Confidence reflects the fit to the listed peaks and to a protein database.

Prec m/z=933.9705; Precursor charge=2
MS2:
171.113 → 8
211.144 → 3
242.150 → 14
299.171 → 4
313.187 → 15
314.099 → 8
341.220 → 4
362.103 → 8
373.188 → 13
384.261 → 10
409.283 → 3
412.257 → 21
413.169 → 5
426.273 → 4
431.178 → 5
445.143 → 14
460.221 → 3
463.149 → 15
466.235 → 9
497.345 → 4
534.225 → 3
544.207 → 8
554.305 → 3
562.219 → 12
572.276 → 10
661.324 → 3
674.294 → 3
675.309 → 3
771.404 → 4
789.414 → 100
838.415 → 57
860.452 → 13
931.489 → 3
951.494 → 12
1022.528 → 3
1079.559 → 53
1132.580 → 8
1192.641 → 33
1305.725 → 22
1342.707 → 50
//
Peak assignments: y4 466.24, y7 +PFQ 838.42, y8 +L 951.49, y9 +A 1022.53, y10 +G 1079.56, y11 +L 1192.64, y12 +I 1305.73, b3 +MDD 362.10, b4 +T 463.15, b5 +V 562.22, b6 +I 675.31, b4-H2O 445.14, b5-H2O 544.21, a5 534.23, internal LG 171.11, internal LP 211.14, internal LGA 242.15, internal PFQ 373.19, internal DDTV 431.18, internal PFQS 460.22
Best hit: MDDTVILGALPFQSMTK, 99%
Modifications: none; Elemental formula: C82H135N19O26S2; Share of listed intensity explained: 52%; Backbone bonds with an ion: 9 of 16; Protein: Phosphatidylglycerophosphatase and protein-tyrosine phosphatase 1 (LOC113504790, A0A7E5WQW4); Location: 33-49; Taxon: Trichoplusia ni; Precursor neutral mass: 1865.926 Da; Residues whose order the peaks leave open: M1-D3, P11-Q13, S14-K17

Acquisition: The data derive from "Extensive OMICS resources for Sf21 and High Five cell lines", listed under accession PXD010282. Species in the dataset: Spodoptera frugiperda and Trichoplusia ni. Experimental condition: strain: High Five; material: cells; extract: tryptic peptides, high pH reversed-phase prefractionated; method: MaxQuant Andromeda peak list, HCD FTMS. Protease used: trypsin. Multiply charged fragments may be listed at their singly charged m/z, since the data were charge-deconvoluted.